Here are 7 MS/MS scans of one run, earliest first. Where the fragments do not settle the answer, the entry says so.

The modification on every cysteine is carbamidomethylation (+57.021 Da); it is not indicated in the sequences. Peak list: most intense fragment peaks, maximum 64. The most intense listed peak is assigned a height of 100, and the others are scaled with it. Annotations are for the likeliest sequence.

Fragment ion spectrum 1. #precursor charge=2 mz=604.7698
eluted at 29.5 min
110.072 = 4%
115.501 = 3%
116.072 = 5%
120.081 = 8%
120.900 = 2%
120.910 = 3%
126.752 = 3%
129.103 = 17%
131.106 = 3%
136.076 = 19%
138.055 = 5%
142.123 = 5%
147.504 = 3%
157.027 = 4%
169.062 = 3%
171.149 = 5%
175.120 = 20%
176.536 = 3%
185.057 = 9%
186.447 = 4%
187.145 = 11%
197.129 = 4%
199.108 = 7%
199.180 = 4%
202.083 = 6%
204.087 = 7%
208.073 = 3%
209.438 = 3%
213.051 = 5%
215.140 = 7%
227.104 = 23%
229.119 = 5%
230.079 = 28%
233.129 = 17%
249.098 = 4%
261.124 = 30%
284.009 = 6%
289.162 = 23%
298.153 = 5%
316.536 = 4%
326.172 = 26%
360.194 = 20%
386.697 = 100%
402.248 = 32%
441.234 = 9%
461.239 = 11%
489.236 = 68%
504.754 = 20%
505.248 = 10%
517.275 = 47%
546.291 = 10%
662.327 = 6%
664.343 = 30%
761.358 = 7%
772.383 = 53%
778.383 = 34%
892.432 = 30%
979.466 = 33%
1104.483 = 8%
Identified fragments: y1 +R = 175.120 | y2 +N = 289.162 | y3 +L = 402.248 | y4 +D = 517.275 | y5 +F = 664.343 | y6 +N = 778.383 | y7 +N = 892.432 | y8 +S = 979.466 | b2 +NN(+0.98) = 230.079 | y6-NH3 = 761.358 | b2-NH3 = 213.051 | a2 = 202.083 | immonium F = 120.081
Leading candidate: NN(+0.98)SNNFDLNR
Assignment confidence: tentative
Close rivals: N(+0.98)NSNNFDLNR - speculative
Protein: Carboxypeptidase D (CPD, O75976); Residues: 626-635; Measured neutral mass: 1207.525 Da

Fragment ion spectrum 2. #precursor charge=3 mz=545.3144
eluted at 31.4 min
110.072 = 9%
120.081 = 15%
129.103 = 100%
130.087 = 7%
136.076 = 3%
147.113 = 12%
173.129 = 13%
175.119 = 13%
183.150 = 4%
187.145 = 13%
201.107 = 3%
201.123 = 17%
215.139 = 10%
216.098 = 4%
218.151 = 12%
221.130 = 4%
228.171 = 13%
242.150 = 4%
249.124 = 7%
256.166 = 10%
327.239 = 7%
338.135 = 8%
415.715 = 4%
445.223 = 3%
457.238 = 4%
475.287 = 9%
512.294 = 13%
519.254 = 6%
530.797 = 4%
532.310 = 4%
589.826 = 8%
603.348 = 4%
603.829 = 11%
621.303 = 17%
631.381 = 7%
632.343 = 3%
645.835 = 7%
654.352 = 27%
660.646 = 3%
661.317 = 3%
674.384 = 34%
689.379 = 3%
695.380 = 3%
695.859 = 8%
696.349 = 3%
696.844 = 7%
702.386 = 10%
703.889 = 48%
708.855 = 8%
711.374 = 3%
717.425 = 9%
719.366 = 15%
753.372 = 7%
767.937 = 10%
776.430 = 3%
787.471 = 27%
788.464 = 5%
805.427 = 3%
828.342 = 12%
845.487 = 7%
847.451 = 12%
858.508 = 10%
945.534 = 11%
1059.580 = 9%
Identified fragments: y1 +K = 147.113 | y2 +A = 218.151 | y4 +KE = 475.287 | y5 +Q = 603.348 | y6 +A = 674.384 | y7 +L = 787.471 | y8 +A = 858.508 | y9 +S = 945.534 | y10 +N = 1059.580 | y11^2 +F = 603.829 | y12^2 +T = 654.352 | y13^2 +V = 703.889 | y14^2 +K = 767.937 | y14^3 = 512.294 | b2 +VK = 228.171 | b3 +V = 327.239 | b7 = 776.430 | y1-H2O = 129.103 | y1-NH3 = 130.087 | y2-NH3 = 201.123 | y12-NH3^2 = 645.835 | y13-NH3^2 = 695.380 | int(TF-CO) = 221.130 | int(TF) = 249.124 | int(ALA) = 256.166 | int(AQKE) = 457.238 | immonium F = 120.081
Leading candidate: VKVTFNSALAQKEAK
Assignment confidence: firm
Protein: Integral membrane protein 2B (ITM2B, Q9Y287); Residues: 2-16; Measured neutral mass: 1632.921 Da

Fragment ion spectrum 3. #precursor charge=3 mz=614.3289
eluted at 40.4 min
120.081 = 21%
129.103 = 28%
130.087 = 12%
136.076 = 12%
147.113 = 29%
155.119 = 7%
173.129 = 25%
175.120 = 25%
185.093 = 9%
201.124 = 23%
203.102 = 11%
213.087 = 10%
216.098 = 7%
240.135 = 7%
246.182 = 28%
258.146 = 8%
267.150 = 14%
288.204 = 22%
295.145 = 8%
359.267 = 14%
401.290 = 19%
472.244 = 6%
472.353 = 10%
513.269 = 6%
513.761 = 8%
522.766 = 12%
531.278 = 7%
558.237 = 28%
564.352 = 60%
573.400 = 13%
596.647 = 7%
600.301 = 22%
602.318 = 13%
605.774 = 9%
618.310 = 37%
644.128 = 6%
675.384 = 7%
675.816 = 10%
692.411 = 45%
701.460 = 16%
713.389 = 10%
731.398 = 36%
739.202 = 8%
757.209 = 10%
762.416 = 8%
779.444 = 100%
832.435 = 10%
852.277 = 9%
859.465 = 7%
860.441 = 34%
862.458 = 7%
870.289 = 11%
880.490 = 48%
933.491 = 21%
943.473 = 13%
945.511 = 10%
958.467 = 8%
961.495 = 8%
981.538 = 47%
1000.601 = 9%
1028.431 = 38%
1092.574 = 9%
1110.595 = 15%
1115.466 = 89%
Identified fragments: y1 +R = 175.120 | y2 +I = 288.204 | y3 +L = 401.290 | y4 +Y = 564.352 | y5 +Q = 692.411 | y6 +S = 779.444 | y7 +T = 880.490 | y8 +T = 981.538 | y9 +Q(+0.98) = 1110.595 | b2 +KE = 258.146 | b5 +SVS = 531.278 | b6 +S = 618.310 | b7 +L = 731.398 | b8 +Q(+0.98) = 860.441 | b9 +T = 961.495 | y5-NH3 = 675.384 | y6-NH3 = 762.416 | y9-H2O = 1092.574 | b2-H2O = 240.135 | b5-H2O = 513.269 | b6-H2O = 600.301 | b7-H2O = 713.389 | b9-H2O = 943.473 | b9-H2O^2 = 472.244 | b10-H2O^2 = 522.766 | a9 = 933.491 | int(SL-CO) = 173.129 | int(TT-H2O) = 185.093 | int(SL) = 201.124 | int(TT) = 203.102 | int(SQ) = 216.098 | immonium Y = 136.076
Leading candidate: KESVSSLQ(+0.98)TTSQYLIR
Assignment confidence: firm
Protein: Glycoprotein integral membrane protein 1 (GINM1, Q9NU53); Residues: 195-210; Measured neutral mass: 1839.965 Da

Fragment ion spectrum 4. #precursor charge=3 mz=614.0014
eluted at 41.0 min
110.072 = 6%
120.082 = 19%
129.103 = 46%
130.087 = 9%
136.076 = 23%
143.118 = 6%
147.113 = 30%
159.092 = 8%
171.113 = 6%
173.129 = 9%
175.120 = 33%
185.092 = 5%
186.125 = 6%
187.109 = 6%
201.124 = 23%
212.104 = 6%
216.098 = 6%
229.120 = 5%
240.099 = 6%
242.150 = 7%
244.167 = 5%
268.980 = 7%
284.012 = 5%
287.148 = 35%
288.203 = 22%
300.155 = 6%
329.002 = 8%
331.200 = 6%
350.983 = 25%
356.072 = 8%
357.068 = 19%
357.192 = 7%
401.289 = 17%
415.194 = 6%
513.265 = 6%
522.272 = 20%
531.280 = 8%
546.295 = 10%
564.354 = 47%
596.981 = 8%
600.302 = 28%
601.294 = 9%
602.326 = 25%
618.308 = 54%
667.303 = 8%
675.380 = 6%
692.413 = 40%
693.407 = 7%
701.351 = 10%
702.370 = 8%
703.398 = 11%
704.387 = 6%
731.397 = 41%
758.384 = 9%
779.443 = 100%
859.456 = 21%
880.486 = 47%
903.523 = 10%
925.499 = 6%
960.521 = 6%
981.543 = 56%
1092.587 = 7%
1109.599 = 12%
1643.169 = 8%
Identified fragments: y1 +R = 175.120 | y2 +I = 288.203 | y3 +L = 401.289 | y4 +Y = 564.354 | y5 +Q = 692.413 | y6 +S = 779.443 | y7 +T = 880.486 | y8 +T = 981.543 | y9 +Q = 1109.599 | b5 = 531.280 | b6 +S = 618.308 | b7 +L = 731.397 | b8 +Q = 859.456 | y5-NH3 = 675.380 | y9-H2O^2 = 546.295 | b5-H2O = 513.265 | b6-H2O = 600.302 | b7-H2O^2 = 357.192 | b10-H2O^2 = 522.272 | a7 = 703.398 | int(SL-CO) = 173.129 | int(SV) = 187.109 | int(SL) = 201.124 | int(SQ) = 216.098 | int(LQ) = 242.150 | immonium Y = 136.076
Leading candidate: KESVSSLQTTSQYLIR
Assignment confidence: firm
Protein: Glycoprotein integral membrane protein 1 (GINM1, Q9NU53); Residues: 195-210; Measured neutral mass: 1838.982 Da

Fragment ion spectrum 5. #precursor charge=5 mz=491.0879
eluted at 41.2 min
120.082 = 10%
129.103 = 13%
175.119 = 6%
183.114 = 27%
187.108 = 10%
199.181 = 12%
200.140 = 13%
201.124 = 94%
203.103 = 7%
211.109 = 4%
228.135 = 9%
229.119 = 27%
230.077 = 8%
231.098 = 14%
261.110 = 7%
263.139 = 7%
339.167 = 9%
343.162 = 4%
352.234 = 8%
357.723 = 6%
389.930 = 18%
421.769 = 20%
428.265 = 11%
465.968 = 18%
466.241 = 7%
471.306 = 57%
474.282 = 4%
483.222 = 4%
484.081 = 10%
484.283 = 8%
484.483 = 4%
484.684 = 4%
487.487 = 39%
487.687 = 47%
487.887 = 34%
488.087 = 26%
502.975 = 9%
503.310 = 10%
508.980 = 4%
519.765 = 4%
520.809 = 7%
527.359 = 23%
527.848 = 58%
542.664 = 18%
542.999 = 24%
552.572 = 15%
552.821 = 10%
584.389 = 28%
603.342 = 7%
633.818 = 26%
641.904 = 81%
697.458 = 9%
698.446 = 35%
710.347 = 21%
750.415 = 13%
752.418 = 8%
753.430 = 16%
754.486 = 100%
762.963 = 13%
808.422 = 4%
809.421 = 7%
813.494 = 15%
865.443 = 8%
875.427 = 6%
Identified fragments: y1 +R = 175.119 | y6^2 = 357.723 | y7^2 +K = 421.769 | y8^2 +V = 471.306 | y9^2 +L = 527.848 | y9^3 = 352.234 | y10^2 +I = 584.389 | y10^3 = 389.930 | y11^2 +D = 641.904 | y11^3 = 428.265 | y12^2 +I = 698.446 | y12^3 = 465.968 | y13^2 +E = 762.963 | y13^3 = 508.980 | y14^2 +T = 813.494 | y14^3 = 542.664 | b2 +QV = 228.135 | b2-NH3 = 211.109 | b3-NH3 = 339.167 | b4-H2O = 466.241 | b6-NH3 = 710.347 | b7-NH3 = 809.421 | b9-H2O^2 = 519.765 | b11-H2O^2 = 633.818 | a2 = 200.140 | prec-H2O^5 = 487.487 | prec-NH3^5 = 487.687 | int(VT-H2O) = 183.114 | int(VT) = 201.124 | int(TE-CO) = 203.103 | int(ID) = 229.119 | int(TE) = 231.098 | prec-NH3^5 13C = 487.887 | prec-NH3^5 13C2 = 488.087 | y14^3 13C = 542.999
Leading candidate: QVQQKDVTEIDILVKNRGVLR
Assignment confidence: firm
Protein: Glycoprotein integral membrane protein 1 (GINM1, Q9NU53); Residues: 143-163; Measured neutral mass: 2450.403 Da

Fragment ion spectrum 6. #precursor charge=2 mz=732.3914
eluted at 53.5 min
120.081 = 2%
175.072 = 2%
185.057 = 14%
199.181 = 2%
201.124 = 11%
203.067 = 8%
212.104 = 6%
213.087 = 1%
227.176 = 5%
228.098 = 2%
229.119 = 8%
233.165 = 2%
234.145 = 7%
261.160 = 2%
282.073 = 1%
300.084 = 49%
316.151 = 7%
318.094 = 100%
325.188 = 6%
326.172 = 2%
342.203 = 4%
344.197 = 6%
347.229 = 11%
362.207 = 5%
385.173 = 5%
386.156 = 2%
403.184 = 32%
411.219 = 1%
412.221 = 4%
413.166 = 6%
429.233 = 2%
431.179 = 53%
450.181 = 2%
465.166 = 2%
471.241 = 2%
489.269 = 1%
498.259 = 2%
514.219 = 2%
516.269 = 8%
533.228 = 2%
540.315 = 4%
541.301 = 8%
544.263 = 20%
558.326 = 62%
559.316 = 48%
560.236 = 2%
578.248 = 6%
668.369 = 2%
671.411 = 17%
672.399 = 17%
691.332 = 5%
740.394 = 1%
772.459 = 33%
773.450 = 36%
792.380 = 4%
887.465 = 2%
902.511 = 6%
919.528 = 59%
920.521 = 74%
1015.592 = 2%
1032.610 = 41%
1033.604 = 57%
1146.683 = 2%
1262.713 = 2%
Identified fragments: y2 +SK = 234.145 | y3 +L = 347.229 | y5 +PN = 558.326 | y6 +L = 671.411 | y7 +T = 772.459 | y8 +F = 919.528 | y9 +L = 1032.610 | b2 +DS = 203.067 | b3 +D = 318.094 | b4 +I = 431.179 | b5 +L = 544.263 | b6 +F = 691.332 | b7 +T = 792.380 | y5-H2O = 540.315 | y5-NH3 = 541.301 | y9-NH3 = 1015.592 | b2-H2O = 185.057 | b3-H2O = 300.084 | b4-H2O = 413.166 | a2 = 175.072 | a4 = 403.184 | a5 = 516.269 | int(IL-CO) = 199.181 | int(LS) = 201.124 | int(PN) = 212.104 | int(IL) = 227.176 | int(DI) = 229.119 | int(LF-CO) = 233.165 | int(LF) = 261.160 | int(SDI) = 316.151 | int(LPN) = 325.188 | int(DIL) = 342.203 | int(LFT-H2O) = 344.197 | int(LFT) = 362.207 | int(PNLS) = 412.221 | int(SDIL) = 429.233 | int(DILF) = 489.269 | immonium F = 120.081
Leading candidate: DSDILFTLPNLSK picked at isotope +1
Assignment confidence: tentative
Close rivals: DSDILFTLPN(+0.98)LSK - speculative
Protein: Glycoprotein integral membrane protein 1 (GINM1, Q9NU53); Residues: 182-194; Measured neutral mass: 1462.768 Da (M+1 peak)

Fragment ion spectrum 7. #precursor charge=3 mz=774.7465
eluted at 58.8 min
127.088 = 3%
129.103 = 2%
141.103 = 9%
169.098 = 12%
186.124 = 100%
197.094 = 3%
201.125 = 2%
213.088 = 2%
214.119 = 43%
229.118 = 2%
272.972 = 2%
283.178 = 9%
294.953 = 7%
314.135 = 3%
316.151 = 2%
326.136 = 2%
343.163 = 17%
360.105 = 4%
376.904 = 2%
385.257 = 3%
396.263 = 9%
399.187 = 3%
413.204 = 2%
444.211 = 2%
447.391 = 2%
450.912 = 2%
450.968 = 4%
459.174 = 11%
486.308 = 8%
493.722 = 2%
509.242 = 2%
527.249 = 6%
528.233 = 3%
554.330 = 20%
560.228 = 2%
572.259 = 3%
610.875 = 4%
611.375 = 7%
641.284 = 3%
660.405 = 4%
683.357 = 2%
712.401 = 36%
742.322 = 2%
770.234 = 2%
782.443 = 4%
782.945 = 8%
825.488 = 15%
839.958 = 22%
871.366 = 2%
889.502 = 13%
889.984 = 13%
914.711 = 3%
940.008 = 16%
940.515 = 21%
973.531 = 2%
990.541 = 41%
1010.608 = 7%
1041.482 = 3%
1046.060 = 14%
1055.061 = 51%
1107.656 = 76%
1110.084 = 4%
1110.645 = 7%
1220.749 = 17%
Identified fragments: y3 +PLR = 385.257 | y4 +T = 486.308 | y6 +PE = 712.401 | y7 +L = 825.488 | y9 +GK = 1010.608 | y10 +P = 1107.656 | y10^2 = 554.330 | y11 +L = 1220.749 | y11^2 = 610.875 | y12^2 +V = 660.405 | y14^2 +ED = 782.443 | y15^2 +D = 839.958 | y17^2 +TV = 940.008 | y18^2 +T = 990.541 | y19^2 +E = 1055.061 | b2 +NV = 214.119 | b3 +E = 343.163 | b4 +T = 444.211 | y19-H2O^2 = 1046.060 | b2-NH3 = 197.094 | b3-NH3 = 326.136 | b5-H2O = 527.249 | b5-NH3 = 528.233 | b7-NH3 = 742.322 | b8-NH3 = 871.366 | a2 = 186.124 | int(TV) = 201.125 | int(VE) = 229.118 | int(PGK) = 283.178 | int(TVD) = 316.151 | int(DED) = 360.105 | int(LPGK) = 396.263 | int(VDED) = 459.174 | y17^2 13C = 940.515
Leading candidate: NVETTVDEDVLPGKLPETPLR
Assignment confidence: firm
Protein: Glycoprotein integral membrane protein 1 (GINM1, Q9NU53); Residues: 211-231; Measured neutral mass: 2321.218 Da

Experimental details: Material from Homo sapiens was analysed. Proteolysis: trypsin. Ion dissociation was performed by HCD.